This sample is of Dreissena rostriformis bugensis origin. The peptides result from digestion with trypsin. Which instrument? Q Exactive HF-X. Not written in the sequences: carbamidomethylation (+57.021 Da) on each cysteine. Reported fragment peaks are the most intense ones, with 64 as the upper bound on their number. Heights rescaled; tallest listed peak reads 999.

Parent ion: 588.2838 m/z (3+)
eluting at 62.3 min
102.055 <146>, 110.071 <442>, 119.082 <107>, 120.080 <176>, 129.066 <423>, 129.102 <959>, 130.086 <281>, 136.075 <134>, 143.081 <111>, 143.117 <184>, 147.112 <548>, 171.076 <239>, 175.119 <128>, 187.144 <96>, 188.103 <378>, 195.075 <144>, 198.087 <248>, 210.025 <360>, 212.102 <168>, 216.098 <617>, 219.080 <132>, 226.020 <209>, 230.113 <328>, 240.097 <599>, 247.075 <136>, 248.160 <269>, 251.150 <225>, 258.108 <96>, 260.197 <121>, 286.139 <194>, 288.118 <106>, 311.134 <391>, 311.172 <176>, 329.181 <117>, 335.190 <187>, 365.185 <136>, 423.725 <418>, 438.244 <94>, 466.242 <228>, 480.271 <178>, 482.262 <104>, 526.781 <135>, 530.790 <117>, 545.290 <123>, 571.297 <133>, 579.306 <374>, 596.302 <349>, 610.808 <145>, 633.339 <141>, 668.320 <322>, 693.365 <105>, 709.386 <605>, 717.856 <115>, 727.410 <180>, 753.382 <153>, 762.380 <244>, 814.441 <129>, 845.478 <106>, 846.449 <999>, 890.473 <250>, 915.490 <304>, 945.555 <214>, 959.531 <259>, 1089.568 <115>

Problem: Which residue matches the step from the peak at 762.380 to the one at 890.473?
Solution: The gap amounts to 128.093; the matching residue is lysine (K) at residue mass 128.095.

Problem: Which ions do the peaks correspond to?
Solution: [(102.055, "a1+"), (129.102, "y1-H2O+"), (130.086, "y1-NH3+"), (147.112, "y1+"), (230.113, "a2+"), (240.097, "b2-H2O+"), (258.108, "b2+"), (260.197, "y2+"), (286.139, "int. AVD"), (311.134, "b3-H2O+"), (545.290, "y9++"), (610.808, "y10++"), (633.339, "y5+"), (668.320, "y11++"), (717.856, "y12++"), (753.382, "y13++"), (762.380, "y6+"), (890.473, "y7+"), (1089.568, "y9+")]

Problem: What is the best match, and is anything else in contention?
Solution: EQAVDMAQKECVNLK
Probability: 0.99
Next best: n/a

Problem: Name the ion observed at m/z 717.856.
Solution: The peak at m/z 717.856 is y12++: the last 12 residues (VDMAQKECVNLK), charge 2+.

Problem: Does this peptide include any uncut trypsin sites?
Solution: 1 altogether: after K9.

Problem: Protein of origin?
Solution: Uncharacterized protein (DPMN_088340, A0A9D4QX75, Dreissena polymorpha), residues 442 to 456.

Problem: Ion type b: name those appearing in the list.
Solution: b2.